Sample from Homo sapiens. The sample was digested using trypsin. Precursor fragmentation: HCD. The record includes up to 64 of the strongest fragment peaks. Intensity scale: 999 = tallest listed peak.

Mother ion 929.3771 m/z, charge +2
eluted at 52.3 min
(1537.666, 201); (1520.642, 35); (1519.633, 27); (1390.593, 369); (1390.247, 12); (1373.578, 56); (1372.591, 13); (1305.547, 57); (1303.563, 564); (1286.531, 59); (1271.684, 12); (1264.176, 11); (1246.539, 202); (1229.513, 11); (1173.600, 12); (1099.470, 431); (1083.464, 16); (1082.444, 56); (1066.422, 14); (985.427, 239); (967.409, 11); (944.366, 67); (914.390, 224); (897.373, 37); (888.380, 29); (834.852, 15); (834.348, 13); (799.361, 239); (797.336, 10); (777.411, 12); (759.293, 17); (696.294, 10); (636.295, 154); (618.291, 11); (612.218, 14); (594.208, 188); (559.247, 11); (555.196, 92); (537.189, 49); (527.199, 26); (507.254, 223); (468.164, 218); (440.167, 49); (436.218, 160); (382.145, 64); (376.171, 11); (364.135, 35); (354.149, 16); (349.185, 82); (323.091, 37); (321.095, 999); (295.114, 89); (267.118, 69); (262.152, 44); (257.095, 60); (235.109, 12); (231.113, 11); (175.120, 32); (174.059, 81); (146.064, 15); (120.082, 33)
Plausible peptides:
1) [Acetyl]-MM[Oxidation]FSGFNADYEASSSR | high
Modifications: acetylation on the N-terminus and oxidation on M2
Formula: C78H112N20O29S2
Precursor mass error: +2.7 ppm
Protein: Protein c-Fos (FOS, P01100)
Taxon: Homo sapiens
Order taken from the database: none
Annotation:
120.082: F immonium
146.064: a1
174.059: b1
175.120: y1
235.109: int. FS
257.095: b2-CH4SO
262.152: y2
267.118: int. M[Oxidation]F-CO
295.114: int. M[Oxidation]F
321.095: b2
349.185: y3
364.135: int. M[Oxidation]FS-H2O
382.145: int. M[Oxidation]FS
436.218: y4
440.167: a3
468.164: b3
507.254: y5
527.199: a4
537.189: b4-H2O
555.196: b4
594.208: b5-H2O
612.218: b5
618.291: y6-H2O
636.295: y6
759.293: b6
799.361: y7
914.390: y8
944.366: b8
967.409: y9-H2O
985.427: y9
1082.444: y10-NH3
1099.470: y10
1229.513: y11-NH3
1246.539: y11
1286.531: y12-NH3
1303.563: y12
1372.591: y13-H2O
1373.578: y13-NH3
1390.593: y13
1520.642: y14-NH3
1537.666: y14